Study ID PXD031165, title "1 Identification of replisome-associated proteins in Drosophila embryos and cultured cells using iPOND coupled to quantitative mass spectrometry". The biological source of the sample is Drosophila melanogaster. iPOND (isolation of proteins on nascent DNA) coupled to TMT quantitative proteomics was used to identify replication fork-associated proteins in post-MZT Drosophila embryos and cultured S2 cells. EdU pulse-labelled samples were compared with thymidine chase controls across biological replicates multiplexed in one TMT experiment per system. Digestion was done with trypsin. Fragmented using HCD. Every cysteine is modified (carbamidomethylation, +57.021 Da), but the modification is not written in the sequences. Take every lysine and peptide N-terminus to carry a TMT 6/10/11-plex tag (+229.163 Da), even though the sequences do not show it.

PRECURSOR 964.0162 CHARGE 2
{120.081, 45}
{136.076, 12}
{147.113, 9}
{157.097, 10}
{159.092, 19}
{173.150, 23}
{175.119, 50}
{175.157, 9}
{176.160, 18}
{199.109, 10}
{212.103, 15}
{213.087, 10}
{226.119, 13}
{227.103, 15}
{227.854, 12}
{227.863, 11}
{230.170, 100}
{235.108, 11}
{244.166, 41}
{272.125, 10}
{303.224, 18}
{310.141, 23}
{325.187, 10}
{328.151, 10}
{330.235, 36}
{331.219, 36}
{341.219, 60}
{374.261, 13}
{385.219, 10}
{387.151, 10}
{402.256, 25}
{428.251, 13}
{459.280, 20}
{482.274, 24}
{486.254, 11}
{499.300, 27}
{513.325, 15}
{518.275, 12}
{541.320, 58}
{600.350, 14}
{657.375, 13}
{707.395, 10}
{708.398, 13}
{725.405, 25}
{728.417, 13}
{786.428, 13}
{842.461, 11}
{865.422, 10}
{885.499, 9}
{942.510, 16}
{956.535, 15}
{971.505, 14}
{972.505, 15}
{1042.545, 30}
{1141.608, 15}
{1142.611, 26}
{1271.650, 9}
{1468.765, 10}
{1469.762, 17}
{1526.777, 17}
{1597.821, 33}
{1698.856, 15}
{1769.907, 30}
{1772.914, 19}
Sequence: TAGPTANEAVWTPNLR (confidence 0.99)
Monoisotopic mass: 1926.0162 Da
Mass error: +0.8 ppm
Matched intensity: 43%
Measured neutral mass: 1926.018 Da
Ion assignments:
immonium W 159.09
y1 175.12
internal AGP 226.12
tag ion 230.17
a1 303.22
internal PNL 325.19
b1 331.22
a2 374.26
y3-NH3 385.22
b2 402.26
b3 459.28
y4-NH3 482.27
y4 499.30
y5 600.35
b5 657.38
b6 728.42
y6 786.43
b7 842.46
y7 885.50
y8 956.54
b8 971.51
b8 isotope 972.51
b9 1042.55
b10 1141.61
y13 1468.77
y13 isotope 1469.76